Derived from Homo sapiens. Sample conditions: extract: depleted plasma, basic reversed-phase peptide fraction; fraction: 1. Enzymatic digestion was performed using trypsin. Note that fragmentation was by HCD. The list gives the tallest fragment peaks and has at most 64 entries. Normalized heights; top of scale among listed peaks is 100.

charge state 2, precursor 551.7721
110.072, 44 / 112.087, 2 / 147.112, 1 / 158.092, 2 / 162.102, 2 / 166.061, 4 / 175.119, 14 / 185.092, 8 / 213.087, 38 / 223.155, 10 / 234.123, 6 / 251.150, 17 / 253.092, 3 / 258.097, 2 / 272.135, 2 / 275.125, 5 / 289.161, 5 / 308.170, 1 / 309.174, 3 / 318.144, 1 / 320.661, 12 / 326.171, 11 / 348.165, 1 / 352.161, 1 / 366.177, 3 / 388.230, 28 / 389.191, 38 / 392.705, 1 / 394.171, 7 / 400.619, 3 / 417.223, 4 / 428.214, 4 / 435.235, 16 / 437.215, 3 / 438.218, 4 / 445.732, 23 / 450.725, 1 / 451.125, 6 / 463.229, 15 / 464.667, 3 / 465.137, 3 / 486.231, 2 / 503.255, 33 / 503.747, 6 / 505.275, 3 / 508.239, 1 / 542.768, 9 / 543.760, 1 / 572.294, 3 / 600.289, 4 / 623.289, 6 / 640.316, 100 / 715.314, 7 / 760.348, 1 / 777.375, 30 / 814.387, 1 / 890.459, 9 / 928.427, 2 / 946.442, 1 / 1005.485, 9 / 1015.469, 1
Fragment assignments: 640.316 is y5 | 110.072 is imm(H) | 389.191 is y6 2+ | 213.087 is b2 | 503.255 is y4 | 777.375 is y6 | 388.230 is y3 | 445.732 is y7 2+ | 251.150 is LH internal | 435.235 is a4 | 463.229 is b4 | 175.119 is y1 | 320.661 is y5 2+ | 326.171 is b3 | 223.155 is LH-CO internal | 542.768 is prec-H2O 2+ | 890.459 is y7 | 1005.485 is y8 | 185.092 is a2 | 715.314 is b6 | 623.289 is y5-NH3 | 275.125 is HH internal | 289.161 is y2 | 600.289 is b5 | 366.177 is DLH internal | 572.294 is a5 | 253.092 is HD internal | 437.215 is y7-NH3 2+ | 272.135 is y2-NH3 | 486.231 is y4-NH3 | 112.087 is imm(R-NH3) | 928.427 is b8 | 158.092 is y1-NH3 | 814.387 is b7 | 760.348 is y6-NH3 | 352.161 is HDV internal
Call: PDLHHDVNR
Probability correct: 0.99
Elemental formula: C46H71N17O15; Theoretical neutral mass: 1101.5316 Da; Mass error: -1.7 ppm; Explained intensity: 88%; Backbone bonds with an ion: 8 of 8; Observed mass: 1101.530 Da; Order not fixed by the main ion series: none